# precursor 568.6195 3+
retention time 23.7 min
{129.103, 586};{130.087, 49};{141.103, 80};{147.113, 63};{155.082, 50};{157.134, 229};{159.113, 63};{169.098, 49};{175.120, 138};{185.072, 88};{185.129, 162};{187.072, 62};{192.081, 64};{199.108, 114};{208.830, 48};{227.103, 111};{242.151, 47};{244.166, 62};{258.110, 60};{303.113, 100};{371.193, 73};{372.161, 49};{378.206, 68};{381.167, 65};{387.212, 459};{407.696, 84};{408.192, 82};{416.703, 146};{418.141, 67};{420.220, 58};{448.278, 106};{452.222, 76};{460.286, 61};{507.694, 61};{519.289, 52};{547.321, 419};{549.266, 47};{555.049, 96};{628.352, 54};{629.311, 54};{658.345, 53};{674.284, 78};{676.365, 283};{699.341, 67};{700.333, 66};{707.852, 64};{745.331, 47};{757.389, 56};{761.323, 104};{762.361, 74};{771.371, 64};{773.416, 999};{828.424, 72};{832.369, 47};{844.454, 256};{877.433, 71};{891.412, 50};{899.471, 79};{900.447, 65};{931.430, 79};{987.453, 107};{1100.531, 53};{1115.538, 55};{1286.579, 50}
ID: [Carbamyl]-MQDKQSVAPESTALR
Match confidence: 85%
Could also be: something else, 15%
PTMs: carbamylation on the N-terminus | Chemical formula: C69H118N22O26S | Monoisotopic mass: 1702.8308 Da | Mass error: +3.4 ppm | Intensity explained: 53% | Cleavages seen: 9 of 14 | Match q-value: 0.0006 | Observed mass: 1702.837 Da
Explained peaks: 141.103 internal AP-CO, 157.134 internal AL-CO, 169.098 internal AP, 175.120 y(1), 185.129 internal AL, 199.108 internal PE-CO, 227.103 internal PE, 303.113 b(2), 372.161 b(6)-H2O²⁺, 378.206 y(7)-H2O²⁺, 381.167 b(6)²⁺, 387.212 y(7)²⁺, 418.141 b(3), 460.286 y(4), 547.321 y(5), 676.365 y(6), 761.323 b(6), 773.416 y(7), 844.454 y(8), 931.430 b(8)

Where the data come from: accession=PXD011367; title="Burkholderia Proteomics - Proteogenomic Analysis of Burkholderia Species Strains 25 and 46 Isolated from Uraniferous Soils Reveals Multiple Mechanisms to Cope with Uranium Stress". Taxonomy: Burkholderia sp. H5.7(2011). Sample details: strain: SRS-46; genome: SAMN08567954; material: cells; treatment: untreated (no uranium); dose: 0 µM uranium; time: 1 day; medium: 4 M medium with 0.04% yeast extract. Proteins were proteolysed with trypsin. The instrument used was Q Exactive.